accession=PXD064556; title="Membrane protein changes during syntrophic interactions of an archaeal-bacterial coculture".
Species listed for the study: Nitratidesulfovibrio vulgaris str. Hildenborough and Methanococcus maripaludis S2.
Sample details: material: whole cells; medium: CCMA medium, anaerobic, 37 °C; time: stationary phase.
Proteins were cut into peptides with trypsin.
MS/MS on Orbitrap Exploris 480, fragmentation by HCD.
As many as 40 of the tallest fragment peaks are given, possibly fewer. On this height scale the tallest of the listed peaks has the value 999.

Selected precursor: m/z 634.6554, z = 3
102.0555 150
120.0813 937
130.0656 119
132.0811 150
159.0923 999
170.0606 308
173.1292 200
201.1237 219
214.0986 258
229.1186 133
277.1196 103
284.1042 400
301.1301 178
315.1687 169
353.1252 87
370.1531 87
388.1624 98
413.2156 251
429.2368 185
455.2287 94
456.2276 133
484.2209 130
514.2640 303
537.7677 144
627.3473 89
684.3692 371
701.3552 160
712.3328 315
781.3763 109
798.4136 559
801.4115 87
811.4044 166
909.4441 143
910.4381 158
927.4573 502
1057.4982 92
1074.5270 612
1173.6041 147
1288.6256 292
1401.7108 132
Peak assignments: 102.0555 = immonium E; 120.0813 = immonium F; 130.0656 = y2-17(2+); 159.0923 = immonium W; 173.1292 = int(SI-28); 201.1237 = int(SI); 229.1186 = int(ID); 277.1196 = int(FE); 284.1042 = b2-17; 301.1301 = b2; 315.1687 = int(NSI); 370.1531 = b3-18; 388.1624 = b3; 413.2156 = y3; 429.2368 = int(SIID); 455.2287 = y8-18(2+); 484.2209 = b4-17; 514.2640 = y4; 537.7677 = y9(2+); 627.3473 = y5; 684.3692 = y6; 701.3552 = y12(2+); 712.3328 = b6-17; 798.4136 = y7; 801.4115 = y14(2+); 811.4044 = b7-17; 909.4441 = y8-18; 910.4381 = y8-17; 927.4573 = y8; 1057.4982 = y9-17; 1074.5270 = y9; 1173.6041 = y10; 1288.6256 = y11; 1401.7108 = y12
Assignment: WNSIIDVFENGLTHEK (confidence 99%)
Theoretical neutral mass: 1900.9319 Da | Error: +6.5 ppm | Intensity explained: 89% | Neutral mass: 1900.944 Da | Stretches of unproven order: W1-N2, H14-K16